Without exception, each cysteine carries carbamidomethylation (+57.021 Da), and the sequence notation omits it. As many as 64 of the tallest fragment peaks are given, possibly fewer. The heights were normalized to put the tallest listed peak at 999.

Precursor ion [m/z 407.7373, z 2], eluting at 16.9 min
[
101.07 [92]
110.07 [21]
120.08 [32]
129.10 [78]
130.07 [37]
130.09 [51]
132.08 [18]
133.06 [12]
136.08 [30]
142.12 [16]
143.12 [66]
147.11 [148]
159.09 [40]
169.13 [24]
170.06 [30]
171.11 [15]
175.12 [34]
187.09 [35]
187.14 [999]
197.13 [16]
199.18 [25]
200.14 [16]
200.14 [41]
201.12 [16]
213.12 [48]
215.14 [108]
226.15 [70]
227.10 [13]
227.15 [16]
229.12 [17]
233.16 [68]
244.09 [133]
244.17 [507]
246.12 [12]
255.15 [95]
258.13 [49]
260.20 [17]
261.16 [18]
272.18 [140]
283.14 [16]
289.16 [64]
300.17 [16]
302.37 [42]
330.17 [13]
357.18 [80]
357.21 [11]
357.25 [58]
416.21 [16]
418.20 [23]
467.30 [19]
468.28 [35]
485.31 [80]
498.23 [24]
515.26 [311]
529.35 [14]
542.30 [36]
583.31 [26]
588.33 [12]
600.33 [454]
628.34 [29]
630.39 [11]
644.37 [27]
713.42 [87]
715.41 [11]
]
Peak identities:
- y1 +K, 147.11
- y2 +P, 244.17
- y3 +L, 357.25
- y4 +Q, 485.31
- y5 +D, 600.33
- y6 +L, 713.42
- y6²⁺, 357.21
- b2 +TL, 215.14
- b3 +D, 330.17
- y1-H2O, 129.10
- y1-NH3, 130.09
- y2-H2O, 226.15
- y4-H2O, 467.30
- y4-NH3, 468.28
- y5-NH3, 583.31
- b2-H2O, 197.13
- a2, 187.14
- internal LD-CO, 201.12
- internal LD, 229.12
- internal DQ, 244.09
- internal LDQ, 357.18
- immonium Q, 101.07
Top hit: TLDQLPK
Match confidence: 0.99
Close rivals: none close
Modifications: none | Elemental formula: C36H63N9O12 | Monoisotopic mass: 813.4596 Da | Intensity explained: 66% | Bond coverage: 6 of 6

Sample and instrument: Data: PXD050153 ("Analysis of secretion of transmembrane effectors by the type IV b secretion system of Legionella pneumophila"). The biological source of the sample is Legionella pneumophila. Proteolytic enzyme: trypsin. Spectra from Q Exactive, fragmentation method HCD.